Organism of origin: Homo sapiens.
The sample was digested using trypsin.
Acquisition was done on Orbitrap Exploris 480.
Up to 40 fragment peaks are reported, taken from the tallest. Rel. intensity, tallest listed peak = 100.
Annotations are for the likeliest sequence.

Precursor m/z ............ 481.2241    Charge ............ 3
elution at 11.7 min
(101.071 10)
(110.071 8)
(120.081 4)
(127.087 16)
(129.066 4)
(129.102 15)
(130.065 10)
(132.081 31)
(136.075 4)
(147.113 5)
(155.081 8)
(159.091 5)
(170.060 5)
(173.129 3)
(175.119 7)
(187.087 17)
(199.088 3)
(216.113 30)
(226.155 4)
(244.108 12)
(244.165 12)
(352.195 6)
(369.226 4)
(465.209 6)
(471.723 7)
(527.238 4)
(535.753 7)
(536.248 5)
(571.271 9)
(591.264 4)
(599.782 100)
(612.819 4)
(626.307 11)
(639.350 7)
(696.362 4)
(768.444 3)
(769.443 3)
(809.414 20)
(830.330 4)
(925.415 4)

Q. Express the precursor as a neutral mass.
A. 1440.650 Da, calculated as (m/z − 1.00728) × 3.

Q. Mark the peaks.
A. {"y1": 175.119, "y3": 369.226, "y5": 626.307, "y7²⁺": 471.723, "y8²⁺": 535.753, "y9²⁺": 571.271, "y10²⁺": 599.782, "b2": 244.108, "y3-NH3": 352.195, "y7-NH3": 925.415, "y8-NH3²⁺": 527.238, "y10-NH3²⁺": 591.264, "a2": 216.113, "internal GA": 129.066, "imm. Q": 101.071, "imm. W": 159.091}

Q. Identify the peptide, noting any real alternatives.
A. GWGAQC(cam)RPC(cam)PPR
Est. probability: 99%
Lower-ranked matches: n/a

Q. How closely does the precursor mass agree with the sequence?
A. The calculated m/z is 481.2240, so the error is +0.1 ppm.